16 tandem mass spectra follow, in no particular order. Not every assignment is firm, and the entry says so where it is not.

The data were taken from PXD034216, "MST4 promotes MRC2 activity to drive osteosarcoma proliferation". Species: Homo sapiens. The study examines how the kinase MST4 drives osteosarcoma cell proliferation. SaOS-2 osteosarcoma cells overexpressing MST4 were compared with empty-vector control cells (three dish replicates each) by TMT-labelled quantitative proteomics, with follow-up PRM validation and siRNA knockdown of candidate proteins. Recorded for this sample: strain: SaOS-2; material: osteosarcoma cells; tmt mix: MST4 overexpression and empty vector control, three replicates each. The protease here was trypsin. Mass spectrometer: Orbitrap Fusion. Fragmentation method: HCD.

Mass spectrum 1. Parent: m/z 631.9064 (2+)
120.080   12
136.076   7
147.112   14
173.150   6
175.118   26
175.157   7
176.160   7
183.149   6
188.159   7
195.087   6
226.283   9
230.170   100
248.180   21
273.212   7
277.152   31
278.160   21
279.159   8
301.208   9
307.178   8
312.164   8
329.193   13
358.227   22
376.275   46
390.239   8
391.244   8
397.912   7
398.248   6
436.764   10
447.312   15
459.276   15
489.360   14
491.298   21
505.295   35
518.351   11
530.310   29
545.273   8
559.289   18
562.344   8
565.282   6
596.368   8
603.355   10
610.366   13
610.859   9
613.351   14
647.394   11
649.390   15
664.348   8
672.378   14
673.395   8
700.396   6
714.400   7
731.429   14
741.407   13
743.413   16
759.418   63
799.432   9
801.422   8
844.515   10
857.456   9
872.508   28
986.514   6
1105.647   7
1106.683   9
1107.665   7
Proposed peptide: (tmt)-ASTLATLK(tmt) (prob. 0.55); alternatively (tmt)-QTITLTK(tmt) (prob. 0.10)
The fragments do not clearly separate these candidates.
Ion assignments, taking the likeliest candidate:
tag ion 230.17
a1 273.21
b1 301.21
y1 376.28
y2 489.36
b5 673.40

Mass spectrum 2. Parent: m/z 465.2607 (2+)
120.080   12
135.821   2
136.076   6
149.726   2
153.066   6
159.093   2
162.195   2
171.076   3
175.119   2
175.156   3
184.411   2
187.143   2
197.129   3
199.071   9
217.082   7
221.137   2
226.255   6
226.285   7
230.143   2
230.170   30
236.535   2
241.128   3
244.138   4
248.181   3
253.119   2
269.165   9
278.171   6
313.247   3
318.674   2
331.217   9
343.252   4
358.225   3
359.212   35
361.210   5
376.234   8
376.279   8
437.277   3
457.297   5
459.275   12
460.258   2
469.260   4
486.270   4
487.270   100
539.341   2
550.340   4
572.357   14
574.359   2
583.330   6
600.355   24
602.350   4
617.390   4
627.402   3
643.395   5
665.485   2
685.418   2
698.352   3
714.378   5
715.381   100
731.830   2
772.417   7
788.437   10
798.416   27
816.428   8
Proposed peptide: not identified

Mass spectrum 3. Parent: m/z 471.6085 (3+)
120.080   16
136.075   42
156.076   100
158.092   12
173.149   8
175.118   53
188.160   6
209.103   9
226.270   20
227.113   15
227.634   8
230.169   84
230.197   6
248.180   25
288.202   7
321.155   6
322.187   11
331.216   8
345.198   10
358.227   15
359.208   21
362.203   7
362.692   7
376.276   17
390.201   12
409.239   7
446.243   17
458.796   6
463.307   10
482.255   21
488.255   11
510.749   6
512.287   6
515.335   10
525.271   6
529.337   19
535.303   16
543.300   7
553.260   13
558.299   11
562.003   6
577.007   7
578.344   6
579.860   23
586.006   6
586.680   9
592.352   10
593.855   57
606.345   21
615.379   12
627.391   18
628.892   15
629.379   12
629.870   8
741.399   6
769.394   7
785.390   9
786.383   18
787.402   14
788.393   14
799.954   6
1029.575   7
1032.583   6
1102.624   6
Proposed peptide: no confident match

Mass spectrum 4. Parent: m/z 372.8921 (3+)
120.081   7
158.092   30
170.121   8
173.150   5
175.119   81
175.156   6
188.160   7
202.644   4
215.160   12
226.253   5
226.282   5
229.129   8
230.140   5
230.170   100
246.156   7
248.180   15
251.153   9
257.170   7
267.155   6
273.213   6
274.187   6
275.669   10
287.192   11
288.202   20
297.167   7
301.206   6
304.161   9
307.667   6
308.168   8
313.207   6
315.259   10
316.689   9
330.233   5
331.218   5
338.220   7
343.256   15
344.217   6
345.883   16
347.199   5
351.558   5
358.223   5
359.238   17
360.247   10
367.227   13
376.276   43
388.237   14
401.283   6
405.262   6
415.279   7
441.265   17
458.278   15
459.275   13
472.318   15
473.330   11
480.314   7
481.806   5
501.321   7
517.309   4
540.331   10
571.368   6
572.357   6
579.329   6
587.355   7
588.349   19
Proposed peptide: not identified

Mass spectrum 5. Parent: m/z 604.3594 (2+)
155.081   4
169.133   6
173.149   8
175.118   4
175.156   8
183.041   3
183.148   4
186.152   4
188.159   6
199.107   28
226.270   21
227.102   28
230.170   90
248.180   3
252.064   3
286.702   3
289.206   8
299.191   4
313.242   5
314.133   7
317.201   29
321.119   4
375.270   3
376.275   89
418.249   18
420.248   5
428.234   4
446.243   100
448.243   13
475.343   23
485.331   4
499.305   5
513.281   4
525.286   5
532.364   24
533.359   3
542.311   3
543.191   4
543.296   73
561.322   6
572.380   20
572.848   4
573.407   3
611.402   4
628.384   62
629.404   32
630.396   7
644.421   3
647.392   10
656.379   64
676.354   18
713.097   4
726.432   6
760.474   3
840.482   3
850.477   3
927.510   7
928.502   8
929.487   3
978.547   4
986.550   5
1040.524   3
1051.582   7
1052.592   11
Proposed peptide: (tmt)-SIMDGVK(tmt) (prob. 0.50); alternatively (tmt)-SMIDGVK(tmt) (prob. 0.10)
The order of two neighbouring residues is in doubt.
Ion assignments, taking the likeliest candidate:
tag ion 230.17
a1 289.21
b1 317.20
y1 376.28
y2 475.34
y3 532.36
b3 561.32
y4 647.39
b4 676.35

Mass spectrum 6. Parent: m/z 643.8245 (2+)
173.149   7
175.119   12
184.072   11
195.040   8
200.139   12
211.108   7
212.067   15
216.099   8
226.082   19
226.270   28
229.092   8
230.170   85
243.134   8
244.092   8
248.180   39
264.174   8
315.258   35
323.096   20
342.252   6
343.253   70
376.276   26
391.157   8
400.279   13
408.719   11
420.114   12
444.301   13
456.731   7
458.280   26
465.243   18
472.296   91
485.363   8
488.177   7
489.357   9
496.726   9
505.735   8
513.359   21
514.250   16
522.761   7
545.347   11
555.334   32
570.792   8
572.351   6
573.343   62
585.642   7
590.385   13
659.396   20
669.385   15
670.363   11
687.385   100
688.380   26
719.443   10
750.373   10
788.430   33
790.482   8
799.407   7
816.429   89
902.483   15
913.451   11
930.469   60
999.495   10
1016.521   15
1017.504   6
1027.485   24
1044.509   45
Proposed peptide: no peptide assigned

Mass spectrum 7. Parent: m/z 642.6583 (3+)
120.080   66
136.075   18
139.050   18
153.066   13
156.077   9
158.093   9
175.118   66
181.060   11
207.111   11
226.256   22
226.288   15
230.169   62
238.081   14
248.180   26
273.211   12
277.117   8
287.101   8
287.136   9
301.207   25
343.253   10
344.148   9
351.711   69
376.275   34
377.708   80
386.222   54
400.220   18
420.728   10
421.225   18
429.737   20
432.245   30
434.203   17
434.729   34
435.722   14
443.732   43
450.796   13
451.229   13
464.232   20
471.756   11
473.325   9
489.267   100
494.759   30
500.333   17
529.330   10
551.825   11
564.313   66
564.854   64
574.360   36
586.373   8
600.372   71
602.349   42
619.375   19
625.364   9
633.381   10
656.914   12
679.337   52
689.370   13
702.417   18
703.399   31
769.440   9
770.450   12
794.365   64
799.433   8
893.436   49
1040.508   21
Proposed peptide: unknown

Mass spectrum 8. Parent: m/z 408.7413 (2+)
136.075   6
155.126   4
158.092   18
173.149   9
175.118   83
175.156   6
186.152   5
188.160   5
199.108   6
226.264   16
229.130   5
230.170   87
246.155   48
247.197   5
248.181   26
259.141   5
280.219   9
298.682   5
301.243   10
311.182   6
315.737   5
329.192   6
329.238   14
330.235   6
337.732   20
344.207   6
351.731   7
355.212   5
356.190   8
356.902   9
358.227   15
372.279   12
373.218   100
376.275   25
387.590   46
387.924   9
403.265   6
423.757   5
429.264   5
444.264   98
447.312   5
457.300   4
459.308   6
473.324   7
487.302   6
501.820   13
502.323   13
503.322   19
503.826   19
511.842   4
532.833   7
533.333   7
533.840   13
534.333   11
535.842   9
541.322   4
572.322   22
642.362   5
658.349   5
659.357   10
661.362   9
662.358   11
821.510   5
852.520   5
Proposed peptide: no peptide assigned

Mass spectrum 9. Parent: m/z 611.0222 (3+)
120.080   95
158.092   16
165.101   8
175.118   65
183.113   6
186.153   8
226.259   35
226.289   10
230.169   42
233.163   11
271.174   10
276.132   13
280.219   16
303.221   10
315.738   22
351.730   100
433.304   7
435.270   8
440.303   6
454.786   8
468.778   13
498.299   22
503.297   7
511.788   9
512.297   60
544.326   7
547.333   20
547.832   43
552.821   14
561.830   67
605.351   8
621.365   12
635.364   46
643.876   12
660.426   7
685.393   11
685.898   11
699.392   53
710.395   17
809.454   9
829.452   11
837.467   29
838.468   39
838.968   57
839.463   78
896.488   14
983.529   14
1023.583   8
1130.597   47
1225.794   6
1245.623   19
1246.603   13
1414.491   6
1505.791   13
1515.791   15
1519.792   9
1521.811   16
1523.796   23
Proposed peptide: no peptide assigned

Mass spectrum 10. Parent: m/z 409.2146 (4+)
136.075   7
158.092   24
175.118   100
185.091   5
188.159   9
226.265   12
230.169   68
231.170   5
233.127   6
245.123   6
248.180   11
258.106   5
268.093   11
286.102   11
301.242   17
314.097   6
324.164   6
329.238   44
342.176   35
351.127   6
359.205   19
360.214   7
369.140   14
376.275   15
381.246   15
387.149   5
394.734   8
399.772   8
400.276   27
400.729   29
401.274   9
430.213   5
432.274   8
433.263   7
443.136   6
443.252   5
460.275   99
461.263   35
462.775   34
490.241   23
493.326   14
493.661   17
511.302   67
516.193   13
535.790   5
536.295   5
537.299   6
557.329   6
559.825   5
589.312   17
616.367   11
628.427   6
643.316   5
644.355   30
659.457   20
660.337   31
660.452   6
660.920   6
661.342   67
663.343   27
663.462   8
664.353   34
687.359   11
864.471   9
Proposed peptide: unknown

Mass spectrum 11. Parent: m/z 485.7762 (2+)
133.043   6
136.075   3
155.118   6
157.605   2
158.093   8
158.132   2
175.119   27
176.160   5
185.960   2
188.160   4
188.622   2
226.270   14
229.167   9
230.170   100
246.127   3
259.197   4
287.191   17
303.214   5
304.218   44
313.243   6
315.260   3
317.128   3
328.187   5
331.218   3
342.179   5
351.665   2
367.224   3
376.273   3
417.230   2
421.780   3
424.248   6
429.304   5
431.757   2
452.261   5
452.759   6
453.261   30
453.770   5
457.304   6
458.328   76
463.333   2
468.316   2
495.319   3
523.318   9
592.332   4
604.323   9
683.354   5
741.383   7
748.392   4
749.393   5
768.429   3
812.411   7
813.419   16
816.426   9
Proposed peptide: not identified

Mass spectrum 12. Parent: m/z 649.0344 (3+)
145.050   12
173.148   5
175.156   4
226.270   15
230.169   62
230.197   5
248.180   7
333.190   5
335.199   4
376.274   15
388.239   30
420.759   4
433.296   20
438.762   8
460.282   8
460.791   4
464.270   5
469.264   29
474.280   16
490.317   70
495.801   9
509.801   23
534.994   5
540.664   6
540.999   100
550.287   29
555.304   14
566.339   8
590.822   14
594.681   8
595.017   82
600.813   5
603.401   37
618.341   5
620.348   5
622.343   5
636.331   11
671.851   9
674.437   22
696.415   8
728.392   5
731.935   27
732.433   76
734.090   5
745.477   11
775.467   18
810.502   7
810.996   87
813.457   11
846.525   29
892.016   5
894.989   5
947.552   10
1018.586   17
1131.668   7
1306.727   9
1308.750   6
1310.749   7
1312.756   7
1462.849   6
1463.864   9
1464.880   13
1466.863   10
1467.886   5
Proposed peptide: (tmt)-GEGGNGLLAAMQGAIK(tmt) (prob. 0.25)
Ion assignments:
tag ion 230.17
y1 376.27
a2 388.24
y6 2+ 438.76
y7 2+ 474.28
y8 2+ 509.80
y9 2+ 566.34
y5 745.48
y7 947.55
y8 1018.59
y9 1131.67

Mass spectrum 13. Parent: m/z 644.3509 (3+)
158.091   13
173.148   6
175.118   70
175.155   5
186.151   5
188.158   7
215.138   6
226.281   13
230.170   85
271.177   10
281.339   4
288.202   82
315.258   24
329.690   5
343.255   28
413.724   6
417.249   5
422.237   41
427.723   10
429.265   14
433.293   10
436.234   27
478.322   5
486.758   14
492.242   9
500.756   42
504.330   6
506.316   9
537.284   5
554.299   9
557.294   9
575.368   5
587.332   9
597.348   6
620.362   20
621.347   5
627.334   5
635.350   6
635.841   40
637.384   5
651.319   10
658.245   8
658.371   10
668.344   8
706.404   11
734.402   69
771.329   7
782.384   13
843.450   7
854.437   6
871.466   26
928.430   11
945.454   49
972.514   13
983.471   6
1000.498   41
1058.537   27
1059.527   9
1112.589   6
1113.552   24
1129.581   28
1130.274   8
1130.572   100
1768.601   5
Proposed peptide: no reliable match

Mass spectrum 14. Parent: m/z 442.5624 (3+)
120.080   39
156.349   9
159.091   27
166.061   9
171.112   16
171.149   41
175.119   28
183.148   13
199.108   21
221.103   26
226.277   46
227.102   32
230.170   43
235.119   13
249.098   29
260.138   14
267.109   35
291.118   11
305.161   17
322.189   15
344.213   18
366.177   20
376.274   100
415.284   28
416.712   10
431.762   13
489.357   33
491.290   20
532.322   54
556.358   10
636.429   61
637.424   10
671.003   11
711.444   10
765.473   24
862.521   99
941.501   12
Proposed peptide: unidentified

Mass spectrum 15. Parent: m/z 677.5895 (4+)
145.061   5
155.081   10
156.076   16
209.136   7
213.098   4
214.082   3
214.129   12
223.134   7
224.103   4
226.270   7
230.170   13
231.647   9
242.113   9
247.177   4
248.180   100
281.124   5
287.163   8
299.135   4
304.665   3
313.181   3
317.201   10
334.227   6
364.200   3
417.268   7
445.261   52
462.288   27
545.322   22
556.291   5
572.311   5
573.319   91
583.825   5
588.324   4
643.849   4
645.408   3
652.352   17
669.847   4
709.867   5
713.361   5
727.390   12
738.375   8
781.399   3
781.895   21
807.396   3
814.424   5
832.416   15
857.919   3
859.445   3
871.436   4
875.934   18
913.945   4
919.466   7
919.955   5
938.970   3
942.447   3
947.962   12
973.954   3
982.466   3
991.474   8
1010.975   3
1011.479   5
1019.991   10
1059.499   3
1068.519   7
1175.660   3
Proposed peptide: no peptide assigned

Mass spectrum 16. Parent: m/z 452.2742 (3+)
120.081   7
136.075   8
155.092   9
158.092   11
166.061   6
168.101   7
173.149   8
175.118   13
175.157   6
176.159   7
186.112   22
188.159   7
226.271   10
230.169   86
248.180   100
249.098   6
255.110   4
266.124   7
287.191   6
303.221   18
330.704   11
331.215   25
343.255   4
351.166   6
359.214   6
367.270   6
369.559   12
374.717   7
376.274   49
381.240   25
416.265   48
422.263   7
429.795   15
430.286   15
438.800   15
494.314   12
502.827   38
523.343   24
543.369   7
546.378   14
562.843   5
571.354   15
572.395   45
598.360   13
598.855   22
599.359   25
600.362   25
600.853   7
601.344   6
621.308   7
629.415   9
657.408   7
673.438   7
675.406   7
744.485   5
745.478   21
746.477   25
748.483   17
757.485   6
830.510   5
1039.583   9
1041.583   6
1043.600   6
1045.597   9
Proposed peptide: unidentified